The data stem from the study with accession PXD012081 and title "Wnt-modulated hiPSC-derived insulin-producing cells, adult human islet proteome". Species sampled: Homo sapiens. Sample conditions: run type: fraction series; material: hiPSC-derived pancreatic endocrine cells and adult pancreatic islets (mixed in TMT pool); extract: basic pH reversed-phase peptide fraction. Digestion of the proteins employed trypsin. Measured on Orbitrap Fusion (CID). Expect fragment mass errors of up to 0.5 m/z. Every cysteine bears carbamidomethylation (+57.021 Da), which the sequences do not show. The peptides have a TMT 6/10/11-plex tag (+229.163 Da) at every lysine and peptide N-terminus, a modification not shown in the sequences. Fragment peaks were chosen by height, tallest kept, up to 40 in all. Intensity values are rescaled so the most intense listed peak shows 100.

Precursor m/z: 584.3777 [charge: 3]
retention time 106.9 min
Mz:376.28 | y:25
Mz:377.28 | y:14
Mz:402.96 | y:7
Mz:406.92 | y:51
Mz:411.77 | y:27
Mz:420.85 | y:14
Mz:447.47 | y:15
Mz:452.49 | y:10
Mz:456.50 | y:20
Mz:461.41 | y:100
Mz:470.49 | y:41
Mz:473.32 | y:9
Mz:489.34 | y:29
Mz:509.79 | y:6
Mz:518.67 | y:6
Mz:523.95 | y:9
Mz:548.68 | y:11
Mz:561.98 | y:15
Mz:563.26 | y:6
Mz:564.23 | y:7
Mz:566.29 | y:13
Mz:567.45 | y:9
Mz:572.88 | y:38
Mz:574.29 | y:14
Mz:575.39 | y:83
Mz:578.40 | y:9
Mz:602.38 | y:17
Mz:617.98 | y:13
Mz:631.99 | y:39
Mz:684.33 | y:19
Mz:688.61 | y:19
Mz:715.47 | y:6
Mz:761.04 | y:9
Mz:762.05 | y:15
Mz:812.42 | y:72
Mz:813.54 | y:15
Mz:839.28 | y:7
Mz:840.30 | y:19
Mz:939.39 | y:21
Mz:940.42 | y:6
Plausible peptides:
- VVSHTSVPLLLK, 0.99
PTMs: only the fixed ones | Molecular formula: C76[13C]8H145N17[15N]2O20 | Precursor mass error: -0.6 ppm | Explained intensity: 74% | Bonds covered: 6 of 11 | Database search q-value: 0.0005 | Source protein: Alpha-N-acetylgalactosaminide alpha-2,6-sialyltransferase 3 (ST6GALNAC3, Q8NDV1) | Taxon: Homo sapiens | Precursor neutral mass: 1750.111 Da
Interpreted peaks:
m/z 376.28: y1
m/z 406.92: y5++
m/z 411.77: b6-H2O++
m/z 420.85: b6++
m/z 456.50: y6++
m/z 461.41: b7-H2O++
m/z 470.49: b7++
m/z 489.34: y2
m/z 509.79: b8-H2O++
m/z 518.67: b8++
m/z 566.29: b9-H2O++
m/z 575.39: b9++
m/z 578.40: precursor-H2O+++
m/z 602.38: y3
m/z 631.99: b10++
m/z 688.61: b11++
m/z 715.47: y4
m/z 812.42: y5
m/z 813.54: y5 13C
m/z 840.30: b6
m/z 939.39: b7
m/z 940.42: b7 13C